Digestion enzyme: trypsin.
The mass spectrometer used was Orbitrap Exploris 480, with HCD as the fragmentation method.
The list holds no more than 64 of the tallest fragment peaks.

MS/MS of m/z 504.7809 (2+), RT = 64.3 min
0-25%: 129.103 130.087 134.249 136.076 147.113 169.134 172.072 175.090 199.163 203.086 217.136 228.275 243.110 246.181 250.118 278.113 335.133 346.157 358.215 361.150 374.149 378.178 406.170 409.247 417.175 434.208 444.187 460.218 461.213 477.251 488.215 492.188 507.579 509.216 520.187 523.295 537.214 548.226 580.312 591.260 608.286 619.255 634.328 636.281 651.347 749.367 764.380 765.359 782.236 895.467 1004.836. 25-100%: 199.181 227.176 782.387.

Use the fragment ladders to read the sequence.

Taking the precursor at m/z 504.7809 with its charge of 2+, we get a neutral mass of 1007.547 Da.

Reading the y ions from the C-terminus, with water plus a proton (19.018) as the start:
y1 147.113: +128.095 = K
y2 246.181: +99.068 = V
y3 409.247: +163.066 = Y
y4 523.295: +114.048 = N
y5 580.312: +57.017 = G
y6 651.347: +71.035 = A
y7 782.387: +131.040 = M
y8 895.467: +113.080 = L/I
Mass difference, last y ion to MH+: 113.09 = L/I

b series, N-terminal residue first, counted from a proton (1.007):
b2 227.176: +226.169 = a gap consistent with L/I + L/I
b3 358.215: +131.039 = M

Matched peptide: LIMAGNYVK. Calculated mass: 1007.547 Da. The masses do not tell L from I, so that choice is not read from the ladders.

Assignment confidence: very high
Assignments: 147.113 -> y1, 246.181 -> y2, 409.247 -> y3, 523.295 -> y4, 580.312 -> y5, 651.347 -> y6, 782.387 -> y7, 895.467 -> y8, 227.176 -> b2, 358.215 -> b3, 129.103 -> y1-H2O, 130.087 -> y1-NH3, 634.328 -> y6-NH3, 765.359 -> y7-NH3, 199.181 -> a2, 172.072 -> GN internal, 175.090 -> MA-CO internal, 203.086 -> MA internal, 243.110 -> AGN internal, 250.118 -> NY-CO internal, 278.113 -> NY internal, 335.133 -> GNY internal, 374.149 -> MAGN internal, 406.170 -> AGNY internal, 136.076 -> imm(Y)